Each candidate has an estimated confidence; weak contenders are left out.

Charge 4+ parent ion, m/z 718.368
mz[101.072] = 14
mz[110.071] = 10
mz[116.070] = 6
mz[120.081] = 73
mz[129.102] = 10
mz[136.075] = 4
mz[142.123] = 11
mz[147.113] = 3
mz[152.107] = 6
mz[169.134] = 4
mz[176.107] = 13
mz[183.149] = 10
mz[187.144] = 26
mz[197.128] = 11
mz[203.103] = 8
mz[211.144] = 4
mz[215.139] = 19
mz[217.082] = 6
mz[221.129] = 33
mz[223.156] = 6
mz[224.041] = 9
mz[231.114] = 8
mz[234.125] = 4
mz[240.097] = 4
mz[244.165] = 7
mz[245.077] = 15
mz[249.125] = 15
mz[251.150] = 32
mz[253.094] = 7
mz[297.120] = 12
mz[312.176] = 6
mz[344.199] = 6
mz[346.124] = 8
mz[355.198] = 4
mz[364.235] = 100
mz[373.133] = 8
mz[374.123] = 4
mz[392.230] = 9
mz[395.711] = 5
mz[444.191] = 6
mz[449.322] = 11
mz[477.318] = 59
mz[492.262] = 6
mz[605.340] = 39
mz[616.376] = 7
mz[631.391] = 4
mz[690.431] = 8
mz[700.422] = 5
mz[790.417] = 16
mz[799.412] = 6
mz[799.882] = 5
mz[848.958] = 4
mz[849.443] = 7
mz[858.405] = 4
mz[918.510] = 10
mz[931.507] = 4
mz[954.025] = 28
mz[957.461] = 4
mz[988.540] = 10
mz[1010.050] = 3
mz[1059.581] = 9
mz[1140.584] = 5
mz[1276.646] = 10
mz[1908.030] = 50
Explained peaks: immonium F at 120.081 | y16^2 at 954.025 | a2 at 187.144 | b2 at 215.139 | y6 at 790.417 | immonium Q at 101.072 | b2-H2O at 197.128 | immonium H at 110.071 | y7 at 918.510 | y10 at 1276.646 | y1-H2O at 129.102 | TED internal at 346.124 | DEQ internal at 373.133 | y13^2 at 799.412 | b3-H2O at 344.199 | y6^2 at 395.711 | PIVAHI internal at 631.391 | KPE internal at 355.198 | y14^2 at 848.958 | y1 at 147.113
Top candidate: LTFTEDEQPIVAHIWGDKPENFRK - good
Modified residues: none
Backbone bonds with an ion: 8 of 23
Source protein: Probable tRNA-dihydrouridine synthase 2 (dus2, O31546)
Protein positions: 63-86
Protein's organism: Bacillus subtilis
Neutral mass: 2869.443 Da
Stretches of unproven order: L1-T2, F3-Q8, P9-I10, A12-I14, W15-D17, P19-R23

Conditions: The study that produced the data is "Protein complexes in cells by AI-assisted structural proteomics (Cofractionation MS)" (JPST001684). Source species: Bacillus subtilis subsp. subtilis str. 168. Conditions of this sample: strain: 168. The protein sample was treated with trypsin for digestion. The spectra were recorded on Q Exactive.